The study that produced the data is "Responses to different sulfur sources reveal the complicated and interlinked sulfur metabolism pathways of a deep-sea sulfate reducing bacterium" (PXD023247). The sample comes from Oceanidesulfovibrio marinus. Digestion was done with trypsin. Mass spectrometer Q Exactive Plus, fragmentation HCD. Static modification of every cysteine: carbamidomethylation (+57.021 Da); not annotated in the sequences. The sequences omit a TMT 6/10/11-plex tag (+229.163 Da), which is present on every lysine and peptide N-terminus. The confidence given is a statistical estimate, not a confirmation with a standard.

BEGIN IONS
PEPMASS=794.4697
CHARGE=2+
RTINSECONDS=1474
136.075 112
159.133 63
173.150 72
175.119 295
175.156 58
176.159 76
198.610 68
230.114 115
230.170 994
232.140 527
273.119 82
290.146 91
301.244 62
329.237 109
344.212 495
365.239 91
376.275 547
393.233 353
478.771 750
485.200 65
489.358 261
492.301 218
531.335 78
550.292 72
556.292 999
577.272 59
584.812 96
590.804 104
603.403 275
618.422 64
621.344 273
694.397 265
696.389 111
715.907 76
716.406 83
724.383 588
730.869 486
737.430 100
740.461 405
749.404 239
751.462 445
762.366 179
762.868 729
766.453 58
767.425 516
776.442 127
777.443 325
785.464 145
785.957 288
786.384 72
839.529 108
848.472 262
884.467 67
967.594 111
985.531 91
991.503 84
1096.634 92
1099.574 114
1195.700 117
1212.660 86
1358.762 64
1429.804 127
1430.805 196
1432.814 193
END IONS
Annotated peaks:
136.075 → imm. Y
230.170 → intact tag
365.239 → a1
376.275 → y1
393.233 → b1
489.358 → y2
492.301 → b2
550.292 → b7 2+
603.403 → y3
621.344 → b3
740.461 → y4
749.404 → b4
785.464 → p-H2O 2+
785.957 → p-NH3 2+
839.529 → y5
848.472 → b5
967.594 → y6
985.531 → b6
1096.634 → y7
1099.574 → b7
1195.700 → y8
1212.660 → b8
Sequences that fit: {"YVEQVHNLK": "99%"}
Calculated monoisotopic mass: 1586.9186 Da
Precursor mass error: +3.9 ppm
Share of listed intensity explained: 36%
Backbone bonds with an ion: 8 of 8
Protein match: Phosphoenolpyruvate synthase (DQK91_06945, A0A6P1ZK04)
Residues: 946-954
Species: Oceanidesulfovibrio marinus
Measured neutral mass: 1586.925 Da